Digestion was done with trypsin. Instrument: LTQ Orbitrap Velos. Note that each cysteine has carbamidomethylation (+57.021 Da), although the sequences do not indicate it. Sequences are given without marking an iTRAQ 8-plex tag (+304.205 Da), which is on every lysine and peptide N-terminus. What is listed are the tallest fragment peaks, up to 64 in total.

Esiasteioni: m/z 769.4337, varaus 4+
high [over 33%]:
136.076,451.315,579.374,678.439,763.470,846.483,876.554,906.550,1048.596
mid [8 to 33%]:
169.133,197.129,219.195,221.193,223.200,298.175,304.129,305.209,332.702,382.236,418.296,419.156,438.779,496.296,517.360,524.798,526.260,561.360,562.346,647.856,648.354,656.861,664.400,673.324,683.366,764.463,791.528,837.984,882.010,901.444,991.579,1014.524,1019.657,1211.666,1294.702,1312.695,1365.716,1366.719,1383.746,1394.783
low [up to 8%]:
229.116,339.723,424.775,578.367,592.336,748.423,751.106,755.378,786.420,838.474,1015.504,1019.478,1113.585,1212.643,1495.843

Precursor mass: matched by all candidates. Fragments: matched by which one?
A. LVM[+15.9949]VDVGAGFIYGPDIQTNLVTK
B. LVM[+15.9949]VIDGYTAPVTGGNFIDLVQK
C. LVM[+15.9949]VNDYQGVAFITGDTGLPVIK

Best fit: B
Compare the matched b and y ions: 5 for A, 22 for B and 5 for C.

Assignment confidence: 99%
Annotated peaks:
imm Y	136.076
int(PV-CO)	169.133
int(PV)	197.129
int(ID)	229.116
int(PVT)	298.175
y3++	339.723
b1	418.296
y1	451.315
b2	517.360
int(PVTGGN)	526.260
y2-NH3	562.346
y2	579.374
b3	664.400
y3	678.439
y11++	748.423
b4	763.470
y4	791.528
y13-NH3++	837.984
y13++	846.483
b5	876.554
y14++	882.010
y5	906.550
b6	991.579
y6	1019.657
b7	1048.596
b8	1211.666
b9-H2O	1294.702
b9	1312.695
b10-H2O	1365.716
b10-H2O iso1	1366.719
b10	1383.746
y10	1394.783
y11	1495.843